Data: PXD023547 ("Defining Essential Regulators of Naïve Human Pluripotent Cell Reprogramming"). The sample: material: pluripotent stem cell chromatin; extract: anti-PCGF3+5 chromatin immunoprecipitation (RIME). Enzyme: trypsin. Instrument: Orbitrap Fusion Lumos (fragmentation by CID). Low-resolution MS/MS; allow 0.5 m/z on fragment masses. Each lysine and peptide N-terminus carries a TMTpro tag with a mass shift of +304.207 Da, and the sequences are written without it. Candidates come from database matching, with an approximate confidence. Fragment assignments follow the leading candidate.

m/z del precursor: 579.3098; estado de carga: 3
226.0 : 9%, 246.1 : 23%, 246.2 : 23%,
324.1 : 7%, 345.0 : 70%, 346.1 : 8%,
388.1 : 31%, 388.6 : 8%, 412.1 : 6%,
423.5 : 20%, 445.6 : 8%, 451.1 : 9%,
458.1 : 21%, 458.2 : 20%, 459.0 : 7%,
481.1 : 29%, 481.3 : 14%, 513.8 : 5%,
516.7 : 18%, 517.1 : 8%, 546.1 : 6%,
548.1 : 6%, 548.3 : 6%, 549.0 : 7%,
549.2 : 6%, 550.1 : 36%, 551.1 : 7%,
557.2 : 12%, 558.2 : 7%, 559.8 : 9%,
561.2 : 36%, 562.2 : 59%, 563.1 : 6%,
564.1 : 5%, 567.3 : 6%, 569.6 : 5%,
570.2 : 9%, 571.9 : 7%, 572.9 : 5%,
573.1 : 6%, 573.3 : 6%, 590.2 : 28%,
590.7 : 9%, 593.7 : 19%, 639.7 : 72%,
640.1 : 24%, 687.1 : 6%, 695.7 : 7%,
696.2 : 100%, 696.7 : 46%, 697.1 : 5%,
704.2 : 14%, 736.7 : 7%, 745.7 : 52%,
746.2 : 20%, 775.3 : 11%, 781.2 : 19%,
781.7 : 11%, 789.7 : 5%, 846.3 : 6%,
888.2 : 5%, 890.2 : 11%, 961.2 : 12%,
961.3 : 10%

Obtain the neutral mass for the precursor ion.
In daltons, 1734.908, from (m/z − 1.00728) × 3.

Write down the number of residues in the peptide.
13 residues long.

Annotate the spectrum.
y2 +AR (246.1), y3 +V (345.0), y4 +L (458.1), y5 +V (557.2), y6 +M[Oxidation] (704.2), y7²⁺ +A (388.1), y8 +D (890.2), y8²⁺ (445.6), y11²⁺ +PQA (593.7), b2 +NM (550.1), b5 +PQA (846.3), b7²⁺ +DA (516.7), b8²⁺ +M[Oxidation] (590.2), b9²⁺ +V (639.7), b10²⁺ +L (696.2), b11²⁺ +V (745.7), b12²⁺ +A (781.2), y9²⁺ or b6²⁺ (481.1), b4 or y7 (775.3), b6 or y9 (961.2), b2 M+1 (551.1)

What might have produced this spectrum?
NMPQADAM[Oxidation]VLVAR - almost certain

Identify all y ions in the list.
y2, y3, y4, y5, y6, y7, y8 and y11.

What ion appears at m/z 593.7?
m/z 593.7 is y11²⁺: the last 11 residues (PQADAMVLVAR), charge 2+.

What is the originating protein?
Nuclear receptor coactivator 5 (NCOA5, Q9HCD5), residues 280 to 292.

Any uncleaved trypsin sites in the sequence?
Zero.